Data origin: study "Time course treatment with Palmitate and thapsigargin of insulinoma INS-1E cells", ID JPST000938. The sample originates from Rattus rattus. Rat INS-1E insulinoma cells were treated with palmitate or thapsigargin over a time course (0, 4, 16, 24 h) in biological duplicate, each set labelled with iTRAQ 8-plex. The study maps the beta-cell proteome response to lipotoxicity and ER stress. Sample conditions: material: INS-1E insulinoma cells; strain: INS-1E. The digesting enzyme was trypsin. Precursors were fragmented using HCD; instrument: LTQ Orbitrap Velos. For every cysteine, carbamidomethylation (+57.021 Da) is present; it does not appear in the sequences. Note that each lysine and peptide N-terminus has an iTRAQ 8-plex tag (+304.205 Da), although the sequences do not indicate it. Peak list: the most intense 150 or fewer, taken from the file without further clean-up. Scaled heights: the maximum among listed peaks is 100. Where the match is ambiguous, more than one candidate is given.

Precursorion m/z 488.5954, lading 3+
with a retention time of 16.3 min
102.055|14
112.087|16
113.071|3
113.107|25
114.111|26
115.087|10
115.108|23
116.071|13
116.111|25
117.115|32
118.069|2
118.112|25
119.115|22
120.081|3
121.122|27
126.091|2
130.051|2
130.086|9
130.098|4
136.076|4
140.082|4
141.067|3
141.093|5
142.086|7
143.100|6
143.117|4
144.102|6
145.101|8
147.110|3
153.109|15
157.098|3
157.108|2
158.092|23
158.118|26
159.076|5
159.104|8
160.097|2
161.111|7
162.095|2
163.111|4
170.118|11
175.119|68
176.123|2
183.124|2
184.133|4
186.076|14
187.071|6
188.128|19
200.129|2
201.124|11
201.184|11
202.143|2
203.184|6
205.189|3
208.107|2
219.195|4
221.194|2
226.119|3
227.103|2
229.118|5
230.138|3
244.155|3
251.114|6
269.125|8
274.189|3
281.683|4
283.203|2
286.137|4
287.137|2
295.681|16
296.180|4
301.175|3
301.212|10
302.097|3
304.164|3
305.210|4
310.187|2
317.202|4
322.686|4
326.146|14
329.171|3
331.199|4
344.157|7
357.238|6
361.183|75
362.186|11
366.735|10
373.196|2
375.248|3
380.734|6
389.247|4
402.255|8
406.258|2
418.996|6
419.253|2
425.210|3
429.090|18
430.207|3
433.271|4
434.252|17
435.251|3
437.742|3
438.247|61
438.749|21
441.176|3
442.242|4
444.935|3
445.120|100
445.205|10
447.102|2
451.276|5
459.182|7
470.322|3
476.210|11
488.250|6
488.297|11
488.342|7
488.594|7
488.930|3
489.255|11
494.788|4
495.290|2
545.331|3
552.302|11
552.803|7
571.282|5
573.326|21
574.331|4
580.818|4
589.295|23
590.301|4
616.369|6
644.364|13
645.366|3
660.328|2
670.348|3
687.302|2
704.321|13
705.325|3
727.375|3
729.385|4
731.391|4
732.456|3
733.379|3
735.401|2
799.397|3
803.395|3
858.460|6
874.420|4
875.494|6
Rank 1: ERAVDIDGER
Conf.: 0.99
PTMs: only the fixed ones
Share of listed intensity explained: 57%
Cleavages seen: 9 of 9
Protein match: small monomeric GTPase (Rab33b, A6JV69)
Observed mass: 1462.764 Da
Ions assigned: 102.055: immonium E; 112.087: immonium R-NH3; 113.107: tag reporter; 114.111: tag reporter; 115.108: tag reporter; 116.111: tag reporter; 117.115: tag reporter; 118.112: tag reporter; 119.115: tag reporter; 121.122: tag reporter; 157.108: y1-H2O; 158.092: y1-NH3; 159.076: GE-CO internal; 175.119: y1; 176.123: y1 isotope; 187.071: GE internal; 201.124: DI-CO internal; 229.118: DI internal; 286.137: AVD internal; 295.681: b2++; 296.180: b2++ isotope; 302.097: DGE internal; 304.164: y2; 305.210: cleaved tag; 322.686: b3-NH3++; 331.199: b3++; 344.157: y3-NH3; 361.183: y3; 362.186: y3 isotope; 380.734: b4++; 406.258: a1; 434.252: b1; 435.251: b1 isotope; 438.247: b5++; 438.749: b5++ isotope; 442.242: RAVD internal; 459.182: y4-NH3; 476.210: y4; 488.594: prec+++; 488.930: prec+++ isotope; 494.788: b6++; 495.290: b6++ isotope; 552.302: b7++; 552.803: b7++ isotope; 571.282: y5-H2O; 573.326: b2-NH3; 574.331: b2-NH3 isotope; 580.818: b8++; 589.295: y5; 590.301: y5 isotope; 644.364: b3-NH3; 645.366: b3-NH3 isotope; 687.302: y6-NH3; 704.321: y6; 705.325: y6 isotope; 803.395: y7; 858.460: b5-NH3; 874.420: y8; 875.494: b5